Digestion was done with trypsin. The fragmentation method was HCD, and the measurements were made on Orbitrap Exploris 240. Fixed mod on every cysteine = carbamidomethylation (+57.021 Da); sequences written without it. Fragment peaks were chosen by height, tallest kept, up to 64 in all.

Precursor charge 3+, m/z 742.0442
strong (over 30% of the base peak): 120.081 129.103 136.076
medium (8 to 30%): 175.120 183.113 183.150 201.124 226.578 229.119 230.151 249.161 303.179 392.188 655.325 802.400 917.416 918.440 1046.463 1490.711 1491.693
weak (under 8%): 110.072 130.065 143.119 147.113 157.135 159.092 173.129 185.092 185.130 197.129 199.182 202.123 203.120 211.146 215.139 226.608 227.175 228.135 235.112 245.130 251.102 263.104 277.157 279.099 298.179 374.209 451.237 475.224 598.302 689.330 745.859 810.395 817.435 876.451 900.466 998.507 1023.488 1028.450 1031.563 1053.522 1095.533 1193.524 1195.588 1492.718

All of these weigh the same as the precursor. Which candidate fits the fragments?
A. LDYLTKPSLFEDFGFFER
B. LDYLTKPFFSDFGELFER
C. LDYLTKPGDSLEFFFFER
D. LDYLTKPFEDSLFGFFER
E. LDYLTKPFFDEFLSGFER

A. Matched b and y ions per candidate: 14 for A, 7 for B, 8 for C, 10 for D and 7 for E.

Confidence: 99%
Fragment matches: 120.08 -> Imm-F, 136.08 -> Imm-Y, 655.33 -> y5, 201.12 -> a2, 1490.71 -> y12, 917.42 -> y7, 802.40 -> y6, 229.12 -> b2, 230.15 -> internal TK, 175.12 -> y1, 1046.46 -> y8, 392.19 -> b3, 249.16 -> internal YL-CO, 1193.52 -> y9, 263.10 -> internal DF, 185.09 -> internal PS, 598.30 -> y4, 745.86 -> y12²⁺, 235.11 -> internal DF-CO, 451.24 -> y3, 277.16 -> internal YL, 215.14 -> internal LT, 998.51 -> y16²⁺, 1028.45 -> y8-H2O, 1031.56 -> b9, 298.18 -> internal PSL, 251.10 -> internal DY-CO, 279.10 -> internal DY, 197.13 -> internal LT-H2O